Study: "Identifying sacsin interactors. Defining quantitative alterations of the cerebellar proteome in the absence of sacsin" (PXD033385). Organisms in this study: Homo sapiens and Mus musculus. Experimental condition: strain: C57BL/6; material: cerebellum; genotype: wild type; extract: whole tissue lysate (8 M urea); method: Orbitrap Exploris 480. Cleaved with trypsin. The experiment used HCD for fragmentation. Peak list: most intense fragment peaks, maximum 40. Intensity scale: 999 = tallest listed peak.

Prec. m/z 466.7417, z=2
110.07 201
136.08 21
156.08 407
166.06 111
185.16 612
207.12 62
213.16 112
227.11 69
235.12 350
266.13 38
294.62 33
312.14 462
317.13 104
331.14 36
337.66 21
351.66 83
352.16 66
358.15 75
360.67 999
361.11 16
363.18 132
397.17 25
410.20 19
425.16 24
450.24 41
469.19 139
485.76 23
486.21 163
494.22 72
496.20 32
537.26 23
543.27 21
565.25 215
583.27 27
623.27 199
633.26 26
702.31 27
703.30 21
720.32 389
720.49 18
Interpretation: LVPHQMAH
Reliability: 0.99
Alternative assignments: n/a
Mass error: -1.0 ppm
Intensity explained: 88%
Measured neutral mass: 931.469 Da
Order not shown by the fragments: none
Ion assignments:
110.07,imm H
156.08,y1
185.16,a2
207.12,internal PH-CO
213.16,b2
227.11,y2
235.12,internal PH
266.13,internal HQ
312.14,y5 2+
331.14,internal QMA
352.16,y6-NH3 2+
358.15,y3
360.67,y6 2+
363.18,internal PHQ
397.17,internal HQM
410.20,y7 2+
469.19,y4-NH3
486.21,y4
494.22,internal PHQM
565.25,internal PHQMA
623.27,y5
703.30,y6-NH3
720.32,y6